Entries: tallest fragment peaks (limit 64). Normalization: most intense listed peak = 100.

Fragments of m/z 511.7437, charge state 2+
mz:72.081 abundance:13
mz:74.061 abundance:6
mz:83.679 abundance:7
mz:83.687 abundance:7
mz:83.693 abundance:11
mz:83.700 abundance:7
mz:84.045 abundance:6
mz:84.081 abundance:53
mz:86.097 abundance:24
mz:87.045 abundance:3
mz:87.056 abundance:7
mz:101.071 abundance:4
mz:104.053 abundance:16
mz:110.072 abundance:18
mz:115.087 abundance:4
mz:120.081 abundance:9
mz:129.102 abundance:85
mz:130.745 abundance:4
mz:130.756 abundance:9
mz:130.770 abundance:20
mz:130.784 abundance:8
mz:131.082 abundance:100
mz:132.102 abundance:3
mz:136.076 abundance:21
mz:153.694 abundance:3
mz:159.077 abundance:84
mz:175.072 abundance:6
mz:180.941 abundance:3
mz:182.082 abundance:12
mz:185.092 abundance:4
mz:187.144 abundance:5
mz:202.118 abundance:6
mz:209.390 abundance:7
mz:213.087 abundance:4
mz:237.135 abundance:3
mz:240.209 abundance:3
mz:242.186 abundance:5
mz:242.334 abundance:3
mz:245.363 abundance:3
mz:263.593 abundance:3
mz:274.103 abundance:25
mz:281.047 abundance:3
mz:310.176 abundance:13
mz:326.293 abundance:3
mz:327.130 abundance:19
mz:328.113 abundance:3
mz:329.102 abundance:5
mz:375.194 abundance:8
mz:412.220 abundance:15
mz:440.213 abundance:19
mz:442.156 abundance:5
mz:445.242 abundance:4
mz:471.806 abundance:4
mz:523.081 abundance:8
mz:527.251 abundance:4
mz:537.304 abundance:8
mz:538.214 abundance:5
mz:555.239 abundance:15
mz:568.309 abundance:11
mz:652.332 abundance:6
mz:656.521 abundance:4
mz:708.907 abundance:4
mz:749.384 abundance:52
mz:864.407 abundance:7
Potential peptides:
* SADPDNLKY (confidence 99%)
Modified residues: none
Formula: C44H67N11O17
Matched intensity: 58%
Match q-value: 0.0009
Protein match: Serine/threonine-protein kinase SMG1 (SMG1, Q96Q15)
Location: 36-44
Protein's organism: Homo sapiens
Precursor neutral mass: 1021.473 Da
Assignments:
- 182.082: y1
- 310.176: y2
- 537.304: y4
- 652.332: y5
- 749.384: y6
- 375.194: y6^2
- 864.407: y7
- 159.077: b2
- 274.103: b3
- 131.082: a2
- 185.092: int(DP-CO)
- 213.087: int(DP)
- 242.186: int(LK)
- 327.130: int(PDN)
- 328.113: int(DPD)
- 440.213: int(PDNL)
- 442.156: int(DPDN)
- 568.309: int(PDNLK)
- 84.081: immonium K-NH3
- 86.097: immonium L/I
- 87.056: immonium N
- 136.076: immonium Y

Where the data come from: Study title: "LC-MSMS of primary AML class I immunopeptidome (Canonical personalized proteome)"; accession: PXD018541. Source species: Homo sapiens. Sample details: material: leukemic blasts; clinical group: acute myeloid leukemia; extract: MHC class I peptides. These are peptides measured without any protease digest. Instrument used: Q Exactive HF.